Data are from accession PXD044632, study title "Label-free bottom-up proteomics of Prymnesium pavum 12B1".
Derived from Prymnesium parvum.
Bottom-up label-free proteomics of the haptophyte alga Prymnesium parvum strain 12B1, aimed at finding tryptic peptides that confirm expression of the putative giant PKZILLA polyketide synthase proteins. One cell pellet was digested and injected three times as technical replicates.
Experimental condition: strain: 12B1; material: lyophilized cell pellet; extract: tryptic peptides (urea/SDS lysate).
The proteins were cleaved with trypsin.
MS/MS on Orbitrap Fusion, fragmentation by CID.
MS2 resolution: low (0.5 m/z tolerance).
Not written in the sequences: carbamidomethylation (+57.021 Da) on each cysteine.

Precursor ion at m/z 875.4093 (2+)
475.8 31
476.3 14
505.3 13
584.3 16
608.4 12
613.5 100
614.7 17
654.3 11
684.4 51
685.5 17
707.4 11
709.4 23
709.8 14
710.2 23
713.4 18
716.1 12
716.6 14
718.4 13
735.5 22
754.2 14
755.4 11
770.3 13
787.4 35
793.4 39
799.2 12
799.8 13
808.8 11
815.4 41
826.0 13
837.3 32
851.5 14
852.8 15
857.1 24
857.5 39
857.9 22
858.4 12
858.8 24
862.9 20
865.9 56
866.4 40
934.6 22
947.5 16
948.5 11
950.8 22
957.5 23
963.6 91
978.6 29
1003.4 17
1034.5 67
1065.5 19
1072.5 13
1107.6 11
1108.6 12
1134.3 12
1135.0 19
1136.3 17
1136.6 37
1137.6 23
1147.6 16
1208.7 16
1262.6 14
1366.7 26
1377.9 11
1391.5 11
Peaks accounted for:
  793.4 y7
  963.6 y9
  1034.5 y10
  1147.6 y11
  1262.6 y12
  787.4 b8
  957.5 b10
  1072.5 b11
  865.9 precursor-H2O^2+
Candidate sequences: {"ASDVDDIAGIDMIEASK": "90%"}
PTMs: none | Molecular formula: C72H120N18O30S | Calculated monoisotopic mass: 1748.8138 Da | Precursor mass error: -5.6 ppm | Bond coverage: 6 of 16 | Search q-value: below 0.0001 | Organism: Prymnesium parvum | Observed mass: 1748.804 Da | Stretches of unproven order: A1-D5, G9-I10, M12-K17